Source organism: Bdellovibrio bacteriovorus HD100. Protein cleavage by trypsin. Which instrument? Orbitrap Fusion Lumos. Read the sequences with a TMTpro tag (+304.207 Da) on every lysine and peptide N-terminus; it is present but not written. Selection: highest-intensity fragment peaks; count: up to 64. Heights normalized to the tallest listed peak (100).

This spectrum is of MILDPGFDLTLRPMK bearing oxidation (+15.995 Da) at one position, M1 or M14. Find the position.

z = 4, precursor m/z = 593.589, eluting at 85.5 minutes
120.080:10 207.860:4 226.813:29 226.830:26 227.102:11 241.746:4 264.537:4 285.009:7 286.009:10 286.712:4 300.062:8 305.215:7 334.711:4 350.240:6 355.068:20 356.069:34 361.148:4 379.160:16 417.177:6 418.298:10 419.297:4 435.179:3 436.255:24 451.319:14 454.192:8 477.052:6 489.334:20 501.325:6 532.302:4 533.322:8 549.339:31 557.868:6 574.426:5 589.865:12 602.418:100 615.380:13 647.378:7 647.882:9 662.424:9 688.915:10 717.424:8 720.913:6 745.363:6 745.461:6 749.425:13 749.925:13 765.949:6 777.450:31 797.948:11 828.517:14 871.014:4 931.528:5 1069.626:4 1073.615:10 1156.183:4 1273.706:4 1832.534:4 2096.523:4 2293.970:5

M14 carries the modification: MILDPGFDLTLRPM(ox)K. Compatible with b1 at 436.255, b2 at 549.339 and b4 at 777.450: M14. Not compatible: M1.

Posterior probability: 99%
Matched peaks:
- y1, 451.319
- y6 2+, 533.322
- y7 2+, 589.865
- y8 2+, 647.378
- y9 2+, 720.913
- y10 2+, 749.425
- y11 2+, 797.948
- y11 3+, 532.302
- b1, 436.255
- b2, 549.339
- b3, 662.424
- b4, 777.450
- b6, 931.528
- y6-CH4SO 2+, 501.325
- y7-CH4SO 2+, 557.868
- y8-CH4SO 2+, 615.380
- y9-CH4SO 2+, 688.915
- y10-CH4SO 2+, 717.424
- y11-CH4SO 2+, 765.949
- int(DPGF), 417.177
- imm F, 120.080
- cleaved tag, 305.215
- y8 2+ isotope, 647.882
- y10 2+ isotope, 749.925